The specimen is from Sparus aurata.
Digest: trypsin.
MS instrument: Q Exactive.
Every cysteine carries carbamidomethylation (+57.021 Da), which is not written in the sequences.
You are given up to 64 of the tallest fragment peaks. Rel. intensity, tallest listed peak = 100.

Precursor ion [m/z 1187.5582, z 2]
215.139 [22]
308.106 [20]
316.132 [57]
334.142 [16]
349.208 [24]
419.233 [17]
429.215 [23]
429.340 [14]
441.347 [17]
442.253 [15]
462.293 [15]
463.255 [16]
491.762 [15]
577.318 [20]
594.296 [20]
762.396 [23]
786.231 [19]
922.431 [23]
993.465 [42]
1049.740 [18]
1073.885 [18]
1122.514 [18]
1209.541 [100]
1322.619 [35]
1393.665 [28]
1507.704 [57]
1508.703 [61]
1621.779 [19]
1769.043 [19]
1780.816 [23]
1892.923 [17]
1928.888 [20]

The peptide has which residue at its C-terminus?
Lysine, i.e. K.

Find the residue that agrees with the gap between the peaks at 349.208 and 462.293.
The spacing comes out at 113.085. That corresponds to leucine or isoleucine (L/I), residue mass 113.084.

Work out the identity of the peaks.
- 1209.541: y11
- 1508.703: y14 isotope
- 316.132: b3-H2O
- 1507.704: y14
- 993.465: y9
- 1322.619: y12
- 1393.665: y13
- 349.208: y3
- 762.396: y7
- 429.215: b4-H2O
- 922.431: y8
- 1780.816: y16
- 215.139: int(TL)
- 577.318: y5
- 308.106: int(FC)
- 594.296: b5
- 1122.514: y10
- 334.142: b3
- 463.255: int(TTLF)
- 462.293: y4

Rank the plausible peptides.
MTTLFCINALSEACGQDITTK, probability 0.99

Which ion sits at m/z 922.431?
That's y8 at m/z 922.431, in other words the last 8 residues (CGQDITTK), charge 1+.